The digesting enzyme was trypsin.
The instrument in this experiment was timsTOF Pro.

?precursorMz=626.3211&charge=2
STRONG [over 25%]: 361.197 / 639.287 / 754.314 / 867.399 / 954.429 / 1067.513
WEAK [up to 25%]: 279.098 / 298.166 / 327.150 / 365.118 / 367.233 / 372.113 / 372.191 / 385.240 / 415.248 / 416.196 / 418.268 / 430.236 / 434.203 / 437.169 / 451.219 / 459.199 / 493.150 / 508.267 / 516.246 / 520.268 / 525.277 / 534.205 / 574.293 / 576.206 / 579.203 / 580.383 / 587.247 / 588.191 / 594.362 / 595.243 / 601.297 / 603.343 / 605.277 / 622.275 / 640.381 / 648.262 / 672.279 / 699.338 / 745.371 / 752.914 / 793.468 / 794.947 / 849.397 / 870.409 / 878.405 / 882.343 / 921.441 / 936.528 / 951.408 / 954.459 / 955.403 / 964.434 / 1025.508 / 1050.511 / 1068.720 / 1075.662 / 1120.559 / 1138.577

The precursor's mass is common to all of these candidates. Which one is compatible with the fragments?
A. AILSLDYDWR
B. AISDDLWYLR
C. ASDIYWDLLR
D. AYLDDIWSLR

It's A: AILSLDYDWR. Matched ions (b and y): 8 for A, 2 for B, 1 for C and 1 for D.

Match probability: 99%
Peaks accounted for: 954.43 -> y7 | 361.20 -> y2 | 1067.51 -> y8 | 754.31 -> y5 | 639.29 -> y4 | 867.40 -> y6 | 385.24 -> b4 | 434.20 -> y6^2 | 279.10 -> int(DY) | 367.23 -> b4-H2O | 459.20 -> y3-NH3